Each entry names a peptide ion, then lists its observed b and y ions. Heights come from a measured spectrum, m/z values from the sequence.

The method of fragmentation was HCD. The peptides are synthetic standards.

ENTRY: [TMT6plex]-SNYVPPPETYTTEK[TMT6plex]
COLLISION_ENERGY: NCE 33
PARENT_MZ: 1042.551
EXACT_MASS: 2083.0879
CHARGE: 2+
317.202  5 "b1"
376.276  12 "y1"
431.245  15 "b2"
505.318  6 "y2"
594.308  78 "b3"
599.314  3 "y8 2+"
606.366  7 "y3"
647.840  20 "y9 2+"
693.377  100 "b4"
696.366  23 "y10 2+"
707.414  7 "y4"
790.430  5 "b5"
870.477  5 "y5"
971.525  6 "y6"
1197.620  15 "y8"
1294.673  22 "y9"
1391.726  76 "y10"
1490.794  3 "y11"

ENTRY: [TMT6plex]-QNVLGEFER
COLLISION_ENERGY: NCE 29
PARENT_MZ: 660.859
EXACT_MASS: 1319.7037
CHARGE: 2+
175.119  100 "y1"
304.162  73 "y2"
358.229  37 "b1"
451.230  65 "y3"
472.272  19 "b2"
571.340  48 "b3"
637.294  25 "y5"
684.424  49 "b4"
741.446  25 "b5"
750.378  28 "y6"
849.446  14 "y7"
870.488  88 "b6"
963.489  53 "y8"
1017.557  69 "b7"
1146.599  84 "b8"

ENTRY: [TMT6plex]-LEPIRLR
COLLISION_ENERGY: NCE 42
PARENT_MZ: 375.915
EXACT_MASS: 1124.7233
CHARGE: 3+
175.119  74 "y1"
222.656  2 "y3 2+"
279.198  4 "y4 2+"
288.203  32 "y2"
327.724  51 "y5 2+"
343.254  100 "b1"
392.245  10 "y6 2+"
419.771  2 "b5 2+"
444.304  35 "y3"
472.297  90 "b2"
557.388  2 "y4"
569.350  6 "b3"
654.441  10 "y5"
682.434  2 "b4"
783.484  2 "y6"

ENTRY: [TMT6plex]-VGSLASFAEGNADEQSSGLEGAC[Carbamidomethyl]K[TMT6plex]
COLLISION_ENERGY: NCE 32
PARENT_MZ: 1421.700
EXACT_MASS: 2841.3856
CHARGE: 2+
329.239  44 "b1"
376.276  49 "y1"
386.260  9 "b2"
473.292  35 "b3"
536.306  58 "y2"
586.376  58 "b4"
607.344  20 "y3"
657.413  66 "b5"
664.365  100 "y4"
744.445  56 "b6"
793.408  39 "y5"
891.514  46 "b7"
906.492  12 "y6"
962.551  46 "b8"
963.513  46 "y7"
1050.545  31 "y8"
1091.593  60 "b9"
1137.577  34 "y9"
1148.615  14 "b10"
1262.658  16 "b11"
1265.636  19 "y10"
1333.695  10 "b12"
1394.678  41 "y11"
1448.722  32 "b13"
1509.705  11 "y12"
1577.765  9 "b14"
1580.742  11 "y13"
1705.823  7 "b15"
1751.807  12 "y15"
1951.886  4 "y17"

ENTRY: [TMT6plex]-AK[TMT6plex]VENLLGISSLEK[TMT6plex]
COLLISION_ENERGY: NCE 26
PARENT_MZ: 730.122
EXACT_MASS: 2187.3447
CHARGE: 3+
376.276  19 "y1"
379.270  2 "b3 2+"
443.792  12 "b4 2+"
500.813  9 "b5 2+"
505.318  33 "y2"
538.332  5 "y8 2+"
557.355  49 "b6 2+"
613.897  98 "b7 2+"
618.402  19 "y3"
642.408  58 "b8 2+"
698.950  100 "b9 2+"
705.434  30 "y4"
742.466  47 "b10 2+"
785.982  21 "b11 2+"
792.466  67 "y5"
842.524  19 "b12 2+"
905.551  9 "y6"
907.045  23 "b13 2+"
962.572  49 "y7"
1075.656  12 "y8"
1113.703  5 "b6"
1226.787  5 "b7"
1283.809  2 "b8"
1302.783  2 "y10"

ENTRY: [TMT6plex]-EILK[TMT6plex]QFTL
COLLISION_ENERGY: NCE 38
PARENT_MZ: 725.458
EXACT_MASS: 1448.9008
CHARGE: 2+
132.102  5 "y1"
233.150  6 "y2"
359.213  95 "b1"
471.823  50 "b4 2+"
472.297  57 "b2"
535.852  100 "b5 2+"
585.381  43 "b3"
609.387  73 "b6 2+"
659.910  58 "b7 2+"
865.534  31 "y5"
942.639  5 "b4"
978.619  31 "y6"
1070.697  4 "b5"
1091.703  21 "y7"

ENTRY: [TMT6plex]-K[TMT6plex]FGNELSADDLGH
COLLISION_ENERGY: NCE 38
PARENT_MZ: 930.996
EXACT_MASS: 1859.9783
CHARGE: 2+
156.077  100 "y1"
213.098  57 "y2"
326.182  12 "y3"
441.209  5 "y4"
556.236  3 "y5"
574.347  15 "b6 2+"
587.428  26 "b1"
617.863  15 "b7 2+"
653.382  4 "b8 2+"
710.895  21 "b9 2+"
734.497  7 "b2"
768.409  42 "b10 2+"
791.518  5 "b3"
853.462  4 "b12 2+"
905.561  10 "b4"
1034.604  17 "b5"
1147.688  6 "b6"
1234.720  6 "b7"
1420.784  8 "b9"
1535.811  12 "b10"
1648.895  3 "b11"

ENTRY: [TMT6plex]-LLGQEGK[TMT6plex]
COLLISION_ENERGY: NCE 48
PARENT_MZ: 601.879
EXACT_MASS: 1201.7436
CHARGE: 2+
343.254  100 "b1"
376.276  53 "y1"
433.297  39 "y2"
456.338  23 "b2"
513.360  17 "b3"
562.340  14 "y3"
641.418  12 "b4"
690.398  4 "y4"
747.420  19 "y5"
770.461  6 "b5"
860.504  7 "y6"

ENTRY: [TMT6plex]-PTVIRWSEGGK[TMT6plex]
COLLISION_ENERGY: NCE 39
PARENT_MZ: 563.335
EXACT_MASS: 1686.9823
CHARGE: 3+
217.152  4 "y2 2+"
376.276  24 "y1"
398.766  36 "b5 2+"
428.271  24 "b2"
433.297  20 "y2"
490.319  100 "y3"
491.805  5 "b6 2+"
524.790  7 "y7 2+"
527.339  69 "b3"
535.321  6 "b7 2+"
581.333  8 "y8 2+"
599.843  16 "b8 2+"
619.361  38 "y4"
628.353  3 "b9 2+"
630.867  11 "y9 2+"
640.423  26 "b4"
656.864  3 "b10 2+"
681.391  17 "y10 2+"
706.393  57 "y5"
892.473  27 "y6"

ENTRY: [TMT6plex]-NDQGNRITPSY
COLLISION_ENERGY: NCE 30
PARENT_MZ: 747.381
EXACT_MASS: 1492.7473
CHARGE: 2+
182.081  2 "y1"
269.113  11 "y2"
344.213  18 "b1"
366.166  65 "y3"
457.736  35 "b6 2+"
459.240  100 "b2"
467.214  14 "y4"
514.278  11 "b7 2+"
564.802  43 "b8 2+"
587.299  10 "b3"
613.328  2 "b9 2+"
644.320  7 "b4"
656.844  23 "b10 2+"
736.399  2 "y6"
758.363  6 "b5"
850.442  1 "y7"
907.463  5 "y8"
914.464  2 "b6"
1027.548  2 "b7"
1035.522  27 "y9"
1128.596  5 "b8"
1150.549  5 "y10"